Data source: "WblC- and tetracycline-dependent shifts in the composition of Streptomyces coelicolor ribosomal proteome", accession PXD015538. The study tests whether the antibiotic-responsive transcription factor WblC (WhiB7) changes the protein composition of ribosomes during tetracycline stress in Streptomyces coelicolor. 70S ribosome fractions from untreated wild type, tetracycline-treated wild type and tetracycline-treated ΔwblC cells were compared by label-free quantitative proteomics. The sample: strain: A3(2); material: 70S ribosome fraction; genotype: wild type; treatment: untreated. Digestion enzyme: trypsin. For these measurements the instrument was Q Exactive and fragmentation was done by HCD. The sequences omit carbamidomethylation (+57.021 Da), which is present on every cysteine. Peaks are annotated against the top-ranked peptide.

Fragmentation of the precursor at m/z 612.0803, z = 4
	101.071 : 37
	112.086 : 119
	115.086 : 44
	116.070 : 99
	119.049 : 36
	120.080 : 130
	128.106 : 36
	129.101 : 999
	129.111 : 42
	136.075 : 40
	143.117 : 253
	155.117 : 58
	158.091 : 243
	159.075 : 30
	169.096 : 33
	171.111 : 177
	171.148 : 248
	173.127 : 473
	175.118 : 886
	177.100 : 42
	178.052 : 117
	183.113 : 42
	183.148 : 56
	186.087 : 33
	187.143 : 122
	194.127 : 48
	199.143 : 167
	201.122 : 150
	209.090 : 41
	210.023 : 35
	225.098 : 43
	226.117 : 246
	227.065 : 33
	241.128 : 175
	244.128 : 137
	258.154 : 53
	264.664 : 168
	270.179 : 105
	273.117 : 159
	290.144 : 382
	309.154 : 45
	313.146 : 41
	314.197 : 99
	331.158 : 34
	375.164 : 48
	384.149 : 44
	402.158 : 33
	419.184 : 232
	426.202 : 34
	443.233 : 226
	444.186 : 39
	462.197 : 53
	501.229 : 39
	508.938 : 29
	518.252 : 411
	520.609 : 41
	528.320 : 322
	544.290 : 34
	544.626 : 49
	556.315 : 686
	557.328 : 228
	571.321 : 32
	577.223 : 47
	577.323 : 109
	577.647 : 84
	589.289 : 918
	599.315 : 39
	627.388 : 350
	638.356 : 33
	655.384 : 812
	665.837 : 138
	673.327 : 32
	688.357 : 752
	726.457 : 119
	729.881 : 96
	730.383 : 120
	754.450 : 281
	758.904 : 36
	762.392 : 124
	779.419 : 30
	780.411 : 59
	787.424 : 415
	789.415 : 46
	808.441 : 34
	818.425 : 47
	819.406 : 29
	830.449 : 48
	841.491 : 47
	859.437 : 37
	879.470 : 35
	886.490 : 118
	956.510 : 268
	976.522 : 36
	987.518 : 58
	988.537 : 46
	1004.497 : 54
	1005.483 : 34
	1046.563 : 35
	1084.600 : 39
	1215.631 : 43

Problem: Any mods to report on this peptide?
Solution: The answer is no.

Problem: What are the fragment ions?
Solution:
* 175.118 = y1
* 290.144 = y2
* 419.184 = y3
* 518.252 = y4
* 589.289 = y5
* 688.357 = y6
* 787.424 = y7
* 886.490 = y8
* 258.154 = b2
* 443.233 = b4
* 556.315 = b5
* 655.384 = b6
* 754.450 = b7
* 956.510 = b9
* 1084.600 = b10
* 1215.631 = b11
* 665.837 = b12^2+
* 729.881 = b13^2+
* 780.411 = b14^2+
* 520.609 = b14^3+
* 879.470 = b16^2+
* 158.091 = y1-NH3
* 273.117 = y2-NH3
* 402.158 = y3-NH3
* 501.229 = y4-NH3
* 241.128 = b2-NH3
* 426.202 = b4-NH3
* 638.356 = b6-NH3
* 599.315 = b11-H2O^2+
* 528.320 = a5
* 627.388 = a6
* 726.457 = a7
* 143.117 = internal GL-CO
* 171.111 = internal GL
* 171.148 = internal VV-CO
* 173.127 = internal TV-CO
* 183.113 = internal TV-H2O
* 186.087 = internal QG
* 199.143 = internal VV
* 201.122 = internal TV
* 244.128 = internal DK
* 270.179 = internal GLV
* 313.146 = internal SDK-H2O
* 331.158 = internal SDK
* 375.164 = internal DKM
* 462.197 = internal SDKM
* 101.071 = immonium Q
* 112.086 = immonium R-NH3
* 129.111 = immonium R
* 730.383 = b13^2+ iso1

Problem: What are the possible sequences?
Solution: TRQGLVVSDKMDKTVVVAVEDR [0.99]

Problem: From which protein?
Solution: Small ribosomal subunit protein uS17 (rpsQ, Q9L0D1), residues 19 to 40.